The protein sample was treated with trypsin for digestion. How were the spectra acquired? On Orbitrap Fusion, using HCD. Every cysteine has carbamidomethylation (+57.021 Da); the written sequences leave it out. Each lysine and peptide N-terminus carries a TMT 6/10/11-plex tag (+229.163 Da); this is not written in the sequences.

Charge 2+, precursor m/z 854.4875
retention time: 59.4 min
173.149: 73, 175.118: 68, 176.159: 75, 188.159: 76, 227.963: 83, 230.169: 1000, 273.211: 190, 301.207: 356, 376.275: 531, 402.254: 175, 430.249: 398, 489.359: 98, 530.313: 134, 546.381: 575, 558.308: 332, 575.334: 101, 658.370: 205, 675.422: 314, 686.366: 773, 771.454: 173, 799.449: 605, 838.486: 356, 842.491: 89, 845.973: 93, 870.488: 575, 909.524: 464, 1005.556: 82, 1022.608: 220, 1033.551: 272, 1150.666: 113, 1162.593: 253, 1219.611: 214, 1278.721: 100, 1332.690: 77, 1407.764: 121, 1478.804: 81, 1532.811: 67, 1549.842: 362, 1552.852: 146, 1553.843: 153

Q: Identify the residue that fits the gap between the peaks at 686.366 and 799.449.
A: The residue matching the gap of 113.083 is leucine or isoleucine (L/I), residue mass 113.084.

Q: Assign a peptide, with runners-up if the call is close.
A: AEQQLAYEGLK (0.99)

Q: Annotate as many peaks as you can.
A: y1 376.275; y2 489.359; y3 546.381; y4 675.422; y5 838.486; y6 909.524; y7 1022.608; y8 1150.666; y9 1278.721; y10 1407.764; b1 301.207; b2 430.249; b3 558.308; b4 686.366; b5 799.449; b6 870.488; b7 1033.551; b8 1162.593; b9 1219.611; b10 1332.690; a1 273.211; a2 402.254; a3 530.313; a4 658.370; a5 771.454; a6 842.491; a7 1005.556; parent-NH3++ 845.973; cleaved tag 230.169

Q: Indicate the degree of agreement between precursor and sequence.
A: The theoretical value, m/z 854.4877, yields a relative error of -0.3 ppm.

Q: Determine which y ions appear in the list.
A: y1, y2, y3, y4, y5, y6, y7, y8, y9 and y10.